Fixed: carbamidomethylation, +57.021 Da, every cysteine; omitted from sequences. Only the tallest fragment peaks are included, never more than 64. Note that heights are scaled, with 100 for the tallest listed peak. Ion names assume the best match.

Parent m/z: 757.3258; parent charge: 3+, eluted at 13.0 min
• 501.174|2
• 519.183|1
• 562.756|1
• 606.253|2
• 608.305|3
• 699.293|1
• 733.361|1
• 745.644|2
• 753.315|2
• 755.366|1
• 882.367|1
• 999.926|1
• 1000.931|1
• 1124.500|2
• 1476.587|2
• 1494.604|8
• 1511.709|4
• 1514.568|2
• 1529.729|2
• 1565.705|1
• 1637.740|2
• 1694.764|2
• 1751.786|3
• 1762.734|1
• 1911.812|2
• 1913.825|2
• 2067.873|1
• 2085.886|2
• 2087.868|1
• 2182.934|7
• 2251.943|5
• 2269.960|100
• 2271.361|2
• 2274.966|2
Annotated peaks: 606.25 = y5, 753.32 = y6, 882.37 = y7, 1124.50 = y9, 562.76 = y9++, 1637.74 = y14, 1694.76 = y15, 1751.79 = y16, 1911.81 = y17, 999.93 = y18++, 2085.89 = y19, 2182.93 = y20, 519.18 = b5, 2067.87 = y19-H2O, 501.17 = b5-H2O, 2269.96 = p
Proposed peptide: SPSSCGGAAEEINKEFPDSCK (0.99)
Modifications: only the fixed ones
Calculated mass: 2268.9627 Da
Explained intensity: 75%
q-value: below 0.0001
Protein match: 3-oxoacyl-[acyl-carrier-protein] reductase (Amuc_0994, B2UQT7)
Organism: Akkermansia muciniphila
Neutral mass: 2268.956 Da
Order not shown by the fragments: A8-I12, N13-K14, P17-K21

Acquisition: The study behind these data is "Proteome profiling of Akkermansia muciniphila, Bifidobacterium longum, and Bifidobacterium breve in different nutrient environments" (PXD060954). Source species: Akkermansia muciniphila ATCC BAA-835. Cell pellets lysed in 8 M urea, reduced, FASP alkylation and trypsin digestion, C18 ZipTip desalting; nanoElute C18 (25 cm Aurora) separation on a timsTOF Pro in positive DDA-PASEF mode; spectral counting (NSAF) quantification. Conditions of this sample: strain: ATCC BAA-835; treatment: monoculture; medium: BHI base medium; material: cell pellet; time: 24 h. The proteins underwent trypsin digestion. Measurements were performed with timsTOF Pro as the instrument.